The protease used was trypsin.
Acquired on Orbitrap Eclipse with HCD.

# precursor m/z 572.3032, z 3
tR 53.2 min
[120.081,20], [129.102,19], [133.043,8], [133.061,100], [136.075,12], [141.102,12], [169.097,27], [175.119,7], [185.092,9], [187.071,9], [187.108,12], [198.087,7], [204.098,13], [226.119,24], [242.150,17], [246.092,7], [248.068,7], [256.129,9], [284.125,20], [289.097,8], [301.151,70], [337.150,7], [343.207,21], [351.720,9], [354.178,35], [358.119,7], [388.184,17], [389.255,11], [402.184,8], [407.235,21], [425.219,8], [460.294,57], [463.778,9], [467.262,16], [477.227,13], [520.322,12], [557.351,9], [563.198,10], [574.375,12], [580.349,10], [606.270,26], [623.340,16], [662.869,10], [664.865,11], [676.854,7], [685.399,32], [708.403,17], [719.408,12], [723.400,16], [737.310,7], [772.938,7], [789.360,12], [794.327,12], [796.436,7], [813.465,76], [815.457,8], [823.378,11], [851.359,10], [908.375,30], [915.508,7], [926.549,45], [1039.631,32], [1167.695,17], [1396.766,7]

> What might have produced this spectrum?
KLFAPQQILQC(+57.02)SPAN - confident

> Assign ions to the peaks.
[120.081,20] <F immonium>, [129.102,19] <?>, [133.043,8] <C(cam) immonium>, [133.061,100] <y1>, [136.075,12] <?>, [141.102,12] <internal AP-CO>, [169.097,27] <internal AP>, [175.119,7] <?>, [185.092,9] <internal SP>, [187.071,9] <y2-NH3>, [187.108,12] <?>, [198.087,7] <?>, [204.098,13] <y2>, [226.119,24] <internal PQ>, [242.150,17] <internal QI>, [246.092,7] <?>, [248.068,7] <internal C(+57.02)S>, [256.129,9] <internal SPA>, [284.125,20] <y3-NH3>, [289.097,8] <internal QC(+57.02)>, [301.151,70] <y3>, [337.150,7] <?>, [343.207,21] <b6^2>, [351.720,9] <?>, [354.178,35] <internal PQQ>, [358.119,7] <?>, [388.184,17] <y4>, [389.255,11] <b3>, [402.184,8] <internal LQC(+57.02)>, [407.235,21] <b7^2>, [425.219,8] <internal APQQ>, [460.294,57] <b4>, [463.778,9] <b8^2>, [467.262,16] <internal PQQI>, [477.227,13] <?>, [520.322,12] <b9^2>, [557.351,9] <b5>, [563.198,10] <?>, [574.375,12] <?>, [580.349,10] <internal PQQIL>, [606.270,26] <?>, [623.340,16] <?>, [662.869,10] <?>, [664.865,11] <?>, [676.854,7] <?>, [685.399,32] <b6>, [708.403,17] <internal PQQILQ>, [719.408,12] <?>, [723.400,16] <?>, [737.310,7] <?>, [772.938,7] <?>, [789.360,12] <y7>, [794.327,12] <?>, [796.436,7] <b7-NH3>, [813.465,76] <b7>, [815.457,8] <?>, [823.378,11] <?>, [851.359,10] <?>, [908.375,30] <?>, [915.508,7] <?>, [926.549,45] <b8>, [1039.631,32] <b9>, [1167.695,17] <b10>, [1396.766,7] <?>

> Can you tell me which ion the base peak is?
The identity of the m/z 133.061 peak is y1: the last residue (N), charge 1+.

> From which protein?
Thymidine kinase, cytosolic (TK1, P04183), residues 220 to 234.